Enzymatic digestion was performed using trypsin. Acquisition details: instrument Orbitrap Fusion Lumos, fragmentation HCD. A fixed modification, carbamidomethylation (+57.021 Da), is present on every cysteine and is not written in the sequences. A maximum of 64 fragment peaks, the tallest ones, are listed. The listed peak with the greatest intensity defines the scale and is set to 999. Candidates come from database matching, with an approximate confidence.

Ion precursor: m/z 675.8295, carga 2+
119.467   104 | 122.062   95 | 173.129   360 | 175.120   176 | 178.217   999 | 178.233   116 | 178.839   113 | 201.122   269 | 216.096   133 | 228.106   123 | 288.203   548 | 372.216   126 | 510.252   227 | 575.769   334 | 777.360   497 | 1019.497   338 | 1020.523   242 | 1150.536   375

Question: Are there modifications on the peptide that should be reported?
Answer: Yes. The peptide carries the following: a diglycine remnant of ubiquitin on K4.

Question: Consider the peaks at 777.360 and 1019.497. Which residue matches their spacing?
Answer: Gap: 242.137 | Match: lysine (K) with a diglycine remnant of ubiquitin | Residue mass: 242.138

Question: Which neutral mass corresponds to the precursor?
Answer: In daltons, 1349.644, from (m/z − 1.00728) × 2.

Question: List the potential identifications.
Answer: SIMK(gg)CDVDIR
Reliability: 0.99

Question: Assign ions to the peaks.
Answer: 288.203: y2; 777.360: y6; 1150.536: y8; 173.129: a2; 1019.497: y7; 575.769: y8++; 201.122: b2; 510.252: y7++; 175.120: y1

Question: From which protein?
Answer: Actin, cytoplasmic 2 (ACTG1, P63261), residues 281 to 290; it is shared, with other genes numbering 2.

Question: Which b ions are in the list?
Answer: b2.

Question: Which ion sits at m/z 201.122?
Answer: That peak, m/z 201.122, is b2: the first 2 residues (SI), charge 1+.